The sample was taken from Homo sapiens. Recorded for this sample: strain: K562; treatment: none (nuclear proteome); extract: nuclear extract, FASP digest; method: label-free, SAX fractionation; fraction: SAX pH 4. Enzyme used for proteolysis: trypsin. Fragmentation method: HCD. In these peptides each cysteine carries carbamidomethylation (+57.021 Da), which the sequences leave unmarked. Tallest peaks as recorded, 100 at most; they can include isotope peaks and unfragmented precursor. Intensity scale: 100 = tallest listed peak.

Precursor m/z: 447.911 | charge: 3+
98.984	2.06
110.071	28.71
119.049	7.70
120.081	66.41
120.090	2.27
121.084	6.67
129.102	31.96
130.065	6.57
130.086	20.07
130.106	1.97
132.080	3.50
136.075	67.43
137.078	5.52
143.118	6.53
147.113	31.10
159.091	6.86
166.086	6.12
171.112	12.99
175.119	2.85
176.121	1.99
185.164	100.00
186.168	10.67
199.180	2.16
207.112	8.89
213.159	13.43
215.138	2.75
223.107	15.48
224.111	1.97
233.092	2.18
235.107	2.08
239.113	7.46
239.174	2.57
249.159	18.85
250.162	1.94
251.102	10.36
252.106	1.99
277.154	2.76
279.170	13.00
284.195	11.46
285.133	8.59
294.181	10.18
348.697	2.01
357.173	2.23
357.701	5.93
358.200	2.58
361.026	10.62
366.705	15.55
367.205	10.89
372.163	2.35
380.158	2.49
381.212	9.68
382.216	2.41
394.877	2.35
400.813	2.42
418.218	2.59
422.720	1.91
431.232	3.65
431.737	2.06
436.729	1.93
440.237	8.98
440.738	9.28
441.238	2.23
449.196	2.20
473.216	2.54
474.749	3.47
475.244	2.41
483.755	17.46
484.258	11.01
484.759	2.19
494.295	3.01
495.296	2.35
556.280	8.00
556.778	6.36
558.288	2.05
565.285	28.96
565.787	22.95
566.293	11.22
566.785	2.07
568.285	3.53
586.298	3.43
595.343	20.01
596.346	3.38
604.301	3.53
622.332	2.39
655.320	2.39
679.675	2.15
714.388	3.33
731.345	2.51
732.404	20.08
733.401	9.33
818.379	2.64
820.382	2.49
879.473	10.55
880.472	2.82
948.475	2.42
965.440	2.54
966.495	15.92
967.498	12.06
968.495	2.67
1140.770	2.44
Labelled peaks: immonium H (110.071); immonium F (120.081); immonium F iso1 (121.084); y1-H2O (129.102); y1-NH3 (130.086); y1-H2O iso1 (130.106); immonium Y (136.075); immonium Y iso1 (137.078); y1 (147.113); a2 (185.164); a2 iso1 (186.168); internal SF-CO (207.112); b2 (213.159); internal TL (215.138); internal YS-CO (223.107); internal YS-CO iso1 (224.111); internal YS-H2O (233.092); internal SF (235.107); internal HT (239.113); internal YS (251.102); internal YS iso1 (252.106); y2-NH3 (277.154); internal FH (285.133); y2 (294.181); y6-H2O++ (357.701); y6-H2O++ iso1 (358.200); y6++ (366.705); y6++ iso1 (367.205); internal SFH (372.163); y3 (381.212); y3 iso1 (382.216); y7-H2O++ (431.232); y7-H2O++ iso1 (431.737); y7++ (440.237); y7++ iso1 (440.738); y7++ iso2 (441.238); internal SFHT (473.216); y8-H2O++ (474.749); y8-NH3++ (475.244); y8++ (483.755); y8++ iso1 (484.258); y8++ iso2 (484.759); y4 (494.295); y9-H2O++ (556.280); y9-H2O++ iso1 (556.778); y9++ (565.285); y9++ iso1 (565.787); y9++ iso2 (566.293); y5 (595.343); y5 iso1 (596.346); y6-H2O (714.388); y6 (732.404); y6 iso1 (733.401); y7 (879.473); y7 iso1 (880.472); y8 (966.495); y8 iso1 (967.498); y8 iso2 (968.495)
Suggested sequence: VIYSFHTLSFK (0.99)
Molecular formula: C66H96N14O16 | Theoretical neutral mass: 1340.7129 Da | Explained intensity: 81% | Source protein: Telomere-associated protein RIF1 (RIF1, Q5UIP0) | Location: 810-820 | Taxon: Homo sapiens | Residues whose order the peaks leave open: V1-I2